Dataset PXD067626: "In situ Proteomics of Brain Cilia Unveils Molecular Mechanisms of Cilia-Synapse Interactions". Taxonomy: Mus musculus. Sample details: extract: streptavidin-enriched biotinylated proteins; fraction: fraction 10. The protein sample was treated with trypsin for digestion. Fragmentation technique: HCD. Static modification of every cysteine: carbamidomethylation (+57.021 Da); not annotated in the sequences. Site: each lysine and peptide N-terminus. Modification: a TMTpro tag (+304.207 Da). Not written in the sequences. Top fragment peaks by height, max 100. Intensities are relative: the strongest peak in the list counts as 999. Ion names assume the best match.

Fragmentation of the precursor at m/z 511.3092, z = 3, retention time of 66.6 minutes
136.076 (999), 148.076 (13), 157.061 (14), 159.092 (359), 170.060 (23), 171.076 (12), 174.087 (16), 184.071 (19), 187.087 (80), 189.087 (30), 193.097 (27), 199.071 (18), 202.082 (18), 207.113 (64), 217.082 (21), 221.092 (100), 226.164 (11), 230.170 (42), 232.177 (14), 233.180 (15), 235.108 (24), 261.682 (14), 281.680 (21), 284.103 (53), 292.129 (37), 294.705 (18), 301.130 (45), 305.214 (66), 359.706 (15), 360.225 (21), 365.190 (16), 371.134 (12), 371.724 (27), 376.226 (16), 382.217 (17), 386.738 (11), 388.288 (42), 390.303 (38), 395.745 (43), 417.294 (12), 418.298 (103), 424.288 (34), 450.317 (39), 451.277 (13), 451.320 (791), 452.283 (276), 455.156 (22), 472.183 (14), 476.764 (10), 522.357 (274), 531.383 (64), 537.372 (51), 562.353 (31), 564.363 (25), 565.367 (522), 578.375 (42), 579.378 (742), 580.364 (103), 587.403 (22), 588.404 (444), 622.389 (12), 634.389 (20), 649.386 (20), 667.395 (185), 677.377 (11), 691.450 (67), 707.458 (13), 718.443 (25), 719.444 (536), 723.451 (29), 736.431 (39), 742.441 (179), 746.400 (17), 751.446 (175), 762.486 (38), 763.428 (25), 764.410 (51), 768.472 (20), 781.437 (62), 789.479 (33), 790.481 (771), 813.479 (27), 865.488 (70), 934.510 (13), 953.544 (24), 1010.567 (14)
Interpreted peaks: 451.320 y1 | 226.164 y1^2 | 522.357 y2 | 261.682 y2^2 | 579.378 y3 | 742.441 y4 | 371.724 y4^2 | 813.479 y5 | 418.298 b1 | 531.383 b2 | 588.404 b3 | 719.444 b4 | 790.481 b5 | 953.544 b6 | 1010.567 b7 | 562.353 y3-NH3 | 281.680 y3-NH3^2 | 390.303 a1 | 691.450 a4 | 762.486 a5 | 193.097 internal YG-CO | 207.113 internal AY-CO | 221.092 internal YG | 235.108 internal AY | 292.129 internal AYG | 136.076 Imm-Y | 305.214 whole tag
Likeliest peptide: IIGMAYGAK [99%]
Calculated mass: 1530.9089 Da
Matched intensity: 65%
From protein: ATP synthase F(0) complex subunit e, mitochondrial (Atp5me, Q06185)
Position in protein: 20-28
Protein's organism: Mus musculus
Cleavage: one end was not made by the enzyme
Order taken from the database: none